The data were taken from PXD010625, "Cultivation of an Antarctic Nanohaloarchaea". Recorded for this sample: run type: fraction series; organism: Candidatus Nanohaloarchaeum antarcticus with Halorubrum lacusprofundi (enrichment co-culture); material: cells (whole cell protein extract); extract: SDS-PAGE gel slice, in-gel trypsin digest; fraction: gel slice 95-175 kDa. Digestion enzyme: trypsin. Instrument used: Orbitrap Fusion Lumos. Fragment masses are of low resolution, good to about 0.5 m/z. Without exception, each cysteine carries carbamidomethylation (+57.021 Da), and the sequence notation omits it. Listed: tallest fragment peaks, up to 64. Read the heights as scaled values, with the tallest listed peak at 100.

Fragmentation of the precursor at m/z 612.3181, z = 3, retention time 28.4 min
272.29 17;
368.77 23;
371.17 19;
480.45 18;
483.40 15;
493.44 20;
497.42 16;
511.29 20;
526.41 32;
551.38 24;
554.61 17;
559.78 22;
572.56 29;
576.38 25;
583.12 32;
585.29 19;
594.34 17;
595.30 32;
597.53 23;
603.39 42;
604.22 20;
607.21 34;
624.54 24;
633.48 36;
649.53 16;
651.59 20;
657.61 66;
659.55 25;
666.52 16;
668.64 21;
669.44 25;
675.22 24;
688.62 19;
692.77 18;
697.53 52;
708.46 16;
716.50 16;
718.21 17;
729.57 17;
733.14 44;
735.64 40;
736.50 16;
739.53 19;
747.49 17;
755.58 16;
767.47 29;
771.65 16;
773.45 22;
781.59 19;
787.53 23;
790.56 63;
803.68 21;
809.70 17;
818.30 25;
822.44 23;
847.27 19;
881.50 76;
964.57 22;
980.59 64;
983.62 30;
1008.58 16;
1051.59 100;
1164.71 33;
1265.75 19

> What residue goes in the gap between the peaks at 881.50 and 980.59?
With a residue mass of 99.07, valine (V) matches the gap of 99.09.

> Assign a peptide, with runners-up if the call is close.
{"AAIDAGATIAVNTDAHAPR": "very strong"}

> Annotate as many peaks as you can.
- y10, 1051.59
- y8, 881.50
- y9, 980.59
- y16²⁺, 790.56
- y14²⁺, 697.53
- y15²⁺, 733.14
- y12²⁺, 633.48
- y11, 1164.71
- y11²⁺, 583.12
- y10²⁺, 526.41
- y7, 767.47
- b13-H2O²⁺, 576.38
- y12-H2O²⁺, 624.54
- y5, 551.38
- b17-H2O²⁺, 773.45
- y12, 1265.75
- y14-H2O²⁺, 688.62
- y17²⁺, 847.27
- b13²⁺, 585.29
- y16-H2O²⁺, 781.59
- b4, 371.17
- y4, 480.45
- y2, 272.29
- y6, 666.52